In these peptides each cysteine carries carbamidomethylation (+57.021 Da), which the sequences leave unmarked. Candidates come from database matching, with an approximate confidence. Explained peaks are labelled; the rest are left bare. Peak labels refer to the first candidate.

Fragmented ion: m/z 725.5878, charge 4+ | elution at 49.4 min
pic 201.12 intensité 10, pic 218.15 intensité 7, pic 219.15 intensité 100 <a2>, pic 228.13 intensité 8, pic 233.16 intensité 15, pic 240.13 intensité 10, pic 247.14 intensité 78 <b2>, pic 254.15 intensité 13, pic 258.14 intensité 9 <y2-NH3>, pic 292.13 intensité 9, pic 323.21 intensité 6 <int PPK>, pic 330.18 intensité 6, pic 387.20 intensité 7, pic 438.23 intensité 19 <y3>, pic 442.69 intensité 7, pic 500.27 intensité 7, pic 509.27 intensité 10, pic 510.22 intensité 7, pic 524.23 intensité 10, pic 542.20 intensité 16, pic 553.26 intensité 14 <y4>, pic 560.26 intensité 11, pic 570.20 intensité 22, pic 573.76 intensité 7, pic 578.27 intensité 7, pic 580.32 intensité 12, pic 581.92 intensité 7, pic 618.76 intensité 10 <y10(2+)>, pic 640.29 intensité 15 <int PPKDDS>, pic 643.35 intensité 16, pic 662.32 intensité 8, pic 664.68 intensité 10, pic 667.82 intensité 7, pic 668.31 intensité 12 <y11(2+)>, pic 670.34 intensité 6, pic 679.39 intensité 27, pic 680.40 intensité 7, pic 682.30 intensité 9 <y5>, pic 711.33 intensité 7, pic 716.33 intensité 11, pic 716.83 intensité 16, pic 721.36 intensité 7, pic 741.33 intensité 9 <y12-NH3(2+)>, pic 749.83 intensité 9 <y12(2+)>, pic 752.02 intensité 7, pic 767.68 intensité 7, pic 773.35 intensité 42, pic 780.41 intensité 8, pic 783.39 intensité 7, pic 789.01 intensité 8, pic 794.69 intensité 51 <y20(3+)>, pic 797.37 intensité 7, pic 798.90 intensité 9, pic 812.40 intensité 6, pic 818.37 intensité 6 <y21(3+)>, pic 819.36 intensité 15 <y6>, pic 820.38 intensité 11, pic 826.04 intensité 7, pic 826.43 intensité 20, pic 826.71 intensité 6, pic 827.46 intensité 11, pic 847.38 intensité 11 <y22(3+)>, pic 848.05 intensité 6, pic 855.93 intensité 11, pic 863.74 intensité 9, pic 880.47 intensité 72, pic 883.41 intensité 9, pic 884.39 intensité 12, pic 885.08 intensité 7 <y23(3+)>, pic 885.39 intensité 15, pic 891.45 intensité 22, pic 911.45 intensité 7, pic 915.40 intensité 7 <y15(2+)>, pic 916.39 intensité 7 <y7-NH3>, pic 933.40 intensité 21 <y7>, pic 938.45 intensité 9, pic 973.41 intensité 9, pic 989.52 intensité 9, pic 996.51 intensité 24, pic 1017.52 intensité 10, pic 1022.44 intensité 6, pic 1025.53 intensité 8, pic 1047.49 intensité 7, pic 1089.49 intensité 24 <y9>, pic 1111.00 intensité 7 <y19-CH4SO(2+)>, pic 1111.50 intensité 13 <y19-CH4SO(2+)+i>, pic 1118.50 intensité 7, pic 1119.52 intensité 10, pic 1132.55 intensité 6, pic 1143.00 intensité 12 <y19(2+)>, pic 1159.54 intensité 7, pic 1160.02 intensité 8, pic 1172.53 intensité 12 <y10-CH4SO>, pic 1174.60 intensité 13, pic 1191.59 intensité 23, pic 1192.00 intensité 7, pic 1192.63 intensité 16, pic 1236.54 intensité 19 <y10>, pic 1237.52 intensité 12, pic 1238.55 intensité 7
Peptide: VFISAPPKDDSPM(+15.99)YVM(+15.99)GVNHEDYQK
Probability: 99%
Next best: n/a
Modified residues: oxidation on M13 and oxidation on M16
Molecular formula: C128H191N31O42S2
Precursor mass error: +0.6 ppm
Matched intensity: 37%
Backbone bonds with an ion: 15 of 24
From protein: Glyceraldehyde 3-phosphate dehydrogenase alternative name: imm downregulated 12 (GAP, D7FMT2)
Location: 92-116
Protein's organism: Ectocarpus siliculosus
Measured neutral mass: 2898.322 Da
Order taken from the database: V1-F2, P7-D10, S11-M13, G17-V18, Y23-K25

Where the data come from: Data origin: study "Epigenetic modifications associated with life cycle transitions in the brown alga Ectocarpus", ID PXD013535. The biological material was derived from Ectocarpus siliculosus. Experimental condition: strain: Ec32; material: histones from isolated nuclei; extract: acid-extracted histones, SDS-PAGE gel band, protease digest. The proteins underwent trypsin digestion. The mass spectrometer used was Q Exactive HF-X, with HCD as the fragmentation method.